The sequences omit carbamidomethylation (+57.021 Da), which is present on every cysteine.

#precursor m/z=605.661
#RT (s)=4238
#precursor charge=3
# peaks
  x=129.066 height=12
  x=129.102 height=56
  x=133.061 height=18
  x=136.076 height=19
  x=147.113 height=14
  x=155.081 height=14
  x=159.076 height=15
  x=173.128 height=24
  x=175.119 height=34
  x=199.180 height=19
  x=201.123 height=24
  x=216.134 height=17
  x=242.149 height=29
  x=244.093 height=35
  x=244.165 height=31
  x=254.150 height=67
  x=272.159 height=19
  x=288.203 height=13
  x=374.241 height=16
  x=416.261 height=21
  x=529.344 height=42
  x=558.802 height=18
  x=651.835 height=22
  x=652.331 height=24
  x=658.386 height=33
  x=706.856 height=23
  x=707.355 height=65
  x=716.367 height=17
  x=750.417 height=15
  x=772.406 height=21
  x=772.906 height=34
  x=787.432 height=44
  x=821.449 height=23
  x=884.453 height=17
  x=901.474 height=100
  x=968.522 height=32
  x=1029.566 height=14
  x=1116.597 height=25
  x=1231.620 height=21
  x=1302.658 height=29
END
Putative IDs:
- ASLLQADSKNEELQIR 99%
PTMs: none | Elemental formula: C76H131N23O28 | Calculated monoisotopic mass: 1813.9534 Da | Matched intensity: 77% | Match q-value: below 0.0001 | Protein: COP9 signalosome complex subunit 4 (MEDL_24758, A0A8S3RWI4) | Species: Mytilus edulis | Measured neutral mass: 1813.961 Da | Order not fixed by the main ion series: A1-S2, L4-Q5
Annotated peaks:
y1: 175.119
y2: 288.203
y3: 416.261
y4: 529.344
y5: 658.386
y6: 787.432
y7: 901.474
y8: 1029.566
y9: 1116.597
y9^2: 558.802
y10: 1231.620
y11: 1302.658
y11^2: 651.835
y13^2: 772.406
b2: 159.076
b3: 272.159
y7-NH3: 884.453
y12-H2O^2: 706.856
y12-NH3^2: 707.355
b3-H2O: 254.150
a3: 244.165
SL-CO internal: 173.128
SL internal: 201.123
SK internal: 216.134
LQ internal: 242.149
NE internal: 244.093
y11^2 M+1: 652.331
y13^2 M+1: 772.906

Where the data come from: Sample origin: Mytilus edulis. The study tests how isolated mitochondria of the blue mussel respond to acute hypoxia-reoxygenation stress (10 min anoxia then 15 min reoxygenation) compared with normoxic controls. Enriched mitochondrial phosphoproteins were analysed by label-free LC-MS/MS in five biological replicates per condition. Sample conditions: material: digestive gland mitochondria; extract: phosphoprotein enrichment; treatment: hypoxia-reoxygenation (10 min anoxia, 15 min reoxygenation). Digestion protease: trypsin. The instrument was Q Exactive.